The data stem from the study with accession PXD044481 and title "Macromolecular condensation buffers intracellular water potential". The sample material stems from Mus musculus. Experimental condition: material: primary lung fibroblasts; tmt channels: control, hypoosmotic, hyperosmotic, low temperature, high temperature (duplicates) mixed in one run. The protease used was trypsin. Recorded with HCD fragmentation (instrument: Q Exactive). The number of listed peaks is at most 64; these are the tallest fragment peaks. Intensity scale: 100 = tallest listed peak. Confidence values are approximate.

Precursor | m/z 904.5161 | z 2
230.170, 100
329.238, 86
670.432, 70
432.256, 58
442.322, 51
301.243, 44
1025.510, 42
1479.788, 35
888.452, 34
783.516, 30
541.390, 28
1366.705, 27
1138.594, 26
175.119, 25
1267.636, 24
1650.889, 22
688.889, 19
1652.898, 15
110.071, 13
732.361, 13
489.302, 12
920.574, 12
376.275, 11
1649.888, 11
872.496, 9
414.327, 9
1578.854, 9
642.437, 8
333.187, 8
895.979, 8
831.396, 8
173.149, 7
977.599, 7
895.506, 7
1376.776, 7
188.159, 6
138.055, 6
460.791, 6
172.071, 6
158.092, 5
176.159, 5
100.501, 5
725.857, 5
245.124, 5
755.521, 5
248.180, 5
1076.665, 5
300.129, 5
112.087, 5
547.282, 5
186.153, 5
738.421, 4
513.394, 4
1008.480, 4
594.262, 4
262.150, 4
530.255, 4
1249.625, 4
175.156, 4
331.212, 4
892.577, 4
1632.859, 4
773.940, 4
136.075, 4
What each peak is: y1 +R 175.119; y2 +S 262.150; y3 +A 333.187; y4 +V 432.256; y5 +D 547.282; y7 +GQ 732.361; y9 +GV 888.452; y10 +H 1025.510; y11 +I 1138.594; y12 +E 1267.636; y13 +V 1366.705; y14 +I 1479.788; b1 +(+229.16)-V 329.238; b2 +I 442.322; b3 +V 541.390; b4 +E 670.432; b5 +I 783.516; b6 +H 920.574; b7 +G 977.599; b7++ 489.302; b8 +V 1076.665; b11 +GQD 1376.776; b11++ 688.889; b12++ +V 738.421; b13++ +A 773.940; y1-NH3 158.092; y2-NH3 245.124; y5-NH3 530.255; y10-NH3 1008.480; y12-H2O 1249.625; a1 301.243; a2 414.327; a3 513.394; a4 642.437; a5 755.521; a6 892.577; p-H2O++ 895.506; immonium H 110.071; immonium R-NH3 112.087; whole tag 230.170
Likeliest peptide: (+229.16)-VIVEIHGVGQDVASR
Certainty: 0.99
Close rivals: n/a
Mods: a TMT 6/10/11-plex tag on the N-terminus
Formula: C76[13C]4H135N22[15N]O24
Calculated monoisotopic mass: 1807.0155 Da
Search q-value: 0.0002